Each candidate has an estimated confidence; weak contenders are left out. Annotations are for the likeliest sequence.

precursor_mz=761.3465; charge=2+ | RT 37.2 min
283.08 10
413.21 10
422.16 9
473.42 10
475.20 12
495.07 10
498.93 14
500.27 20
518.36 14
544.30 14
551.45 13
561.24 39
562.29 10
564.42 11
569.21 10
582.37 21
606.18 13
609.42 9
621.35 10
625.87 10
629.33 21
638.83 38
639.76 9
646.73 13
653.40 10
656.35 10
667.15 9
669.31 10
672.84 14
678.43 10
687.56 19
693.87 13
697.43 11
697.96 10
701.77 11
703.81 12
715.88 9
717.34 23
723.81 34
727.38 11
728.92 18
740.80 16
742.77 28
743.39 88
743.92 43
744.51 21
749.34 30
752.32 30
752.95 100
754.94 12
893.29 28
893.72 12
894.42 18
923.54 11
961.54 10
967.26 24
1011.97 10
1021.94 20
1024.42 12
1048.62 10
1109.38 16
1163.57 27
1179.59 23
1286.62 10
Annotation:
561.24 y5
749.34 y7
893.29 y9
1179.59 y12
697.43 y14^2
629.33 b6
961.54 b10
1048.62 b11
669.31 b7-NH3
752.32 parent-H2O^2
562.29 y5 isotope
Best match: QTLASQGSGMSPSDR
Chance of being right: 0.99
Formula: C59H100N20O25S; Calculated mass: 1520.6889 Da; Precursor mass error: -6.9 ppm; Intensity explained: 19%; Bonds covered: 6 of 14; Organism: Prymnesium parvum; Order taken from the database: T2-L3, A4-Q6, G7-S8, G9-M10, P12-R15

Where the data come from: Sampled organism(s): Prymnesium parvum. The peptides come from proteins digested with trypsin. Acquired on Orbitrap Fusion with CID. Fragments were measured at unit resolution, so match them within 0.5 m/z.